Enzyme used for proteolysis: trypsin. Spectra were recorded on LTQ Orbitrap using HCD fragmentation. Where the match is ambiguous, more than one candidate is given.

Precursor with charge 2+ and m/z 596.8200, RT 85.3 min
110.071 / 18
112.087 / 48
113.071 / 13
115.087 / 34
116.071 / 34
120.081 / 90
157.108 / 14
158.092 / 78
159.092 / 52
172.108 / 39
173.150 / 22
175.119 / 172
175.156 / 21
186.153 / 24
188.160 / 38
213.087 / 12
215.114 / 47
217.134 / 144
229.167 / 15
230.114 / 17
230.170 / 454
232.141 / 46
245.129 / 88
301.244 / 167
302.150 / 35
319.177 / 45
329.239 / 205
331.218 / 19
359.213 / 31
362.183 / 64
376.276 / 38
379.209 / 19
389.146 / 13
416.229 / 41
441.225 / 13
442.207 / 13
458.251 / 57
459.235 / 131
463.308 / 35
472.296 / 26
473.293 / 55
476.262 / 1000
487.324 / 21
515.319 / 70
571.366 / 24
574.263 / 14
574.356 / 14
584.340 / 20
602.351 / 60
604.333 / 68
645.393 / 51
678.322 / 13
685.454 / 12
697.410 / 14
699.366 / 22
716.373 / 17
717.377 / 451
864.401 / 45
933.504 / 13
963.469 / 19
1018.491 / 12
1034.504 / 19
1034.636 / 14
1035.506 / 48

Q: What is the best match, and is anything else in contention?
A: [TMT6plex]-VWSDPFGR
How sure: 99%
Runners-up: none in contention

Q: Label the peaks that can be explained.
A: 476.262 -> y4, 230.170 -> tag ion, 717.377 -> b4, 329.239 -> b1, 175.119 -> y1, 301.244 -> a1, 217.134 -> PF-CO internal, 459.235 -> y4-NH3, 120.081 -> imm. F, 245.129 -> PF internal, 158.092 -> y1-NH3, 515.319 -> b2, 362.183 -> y3-NH3, 602.351 -> b3, 458.251 -> y4-H2O, 159.092 -> imm. W, 112.087 -> imm. R-NH3, 215.114 -> y2-NH3, 232.141 -> y2, 864.401 -> y7, 302.150 -> PFG internal, 699.366 -> b4-H2O, 487.324 -> a2, 584.340 -> b3-H2O, 379.209 -> y3, 574.263 -> y5-NH3, 157.108 -> y1-H2O, 574.356 -> a3, 389.146 -> WSD internal, 678.322 -> y6, 213.087 -> DP internal

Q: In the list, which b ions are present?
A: b1, b2, b3 and b4.

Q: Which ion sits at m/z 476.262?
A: At m/z 476.262: y4, corresponding to the last 4 residues (PFGR), charge 1+.

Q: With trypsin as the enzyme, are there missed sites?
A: None were missed.

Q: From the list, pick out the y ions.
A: y1, y2, y3, y4, y6 and y7.